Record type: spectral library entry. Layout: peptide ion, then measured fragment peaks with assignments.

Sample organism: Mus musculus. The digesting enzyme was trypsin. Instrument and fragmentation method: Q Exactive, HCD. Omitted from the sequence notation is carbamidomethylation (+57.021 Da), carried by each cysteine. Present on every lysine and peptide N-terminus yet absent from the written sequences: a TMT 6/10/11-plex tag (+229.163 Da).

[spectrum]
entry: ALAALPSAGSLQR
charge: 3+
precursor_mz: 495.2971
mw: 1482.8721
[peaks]
104.053  17
110.071  13
112.087  13 "Imm-R-NH3"
116.071  13
120.081  12
157.097  15 "int. PS-CO"
158.092  30 "y1-NH3"
167.081  15 "int. PS-H2O"
174.069  11
175.119  85 "y1"
185.092  12 "int. PS"
230.170  72 "whole tag"
248.180  19
289.133  17
301.207  15 "b1"
301.243  18
306.159  87
317.183  11
329.238  31
358.228  16
376.275  25
414.291  25 "b2"
442.322  39
471.312  21
485.328  83 "b3"
528.370  11 "a4"
555.406  36
556.365  100 "b4"
560.315  19 "y5"
631.352  23 "y6"
639.402  10
656.454  11
661.368  15
669.448  19 "b5"
684.448  55
718.383  43 "y7"
815.433  34 "y8"
831.473  18
832.472  33
834.483  16
Confidence: 0.99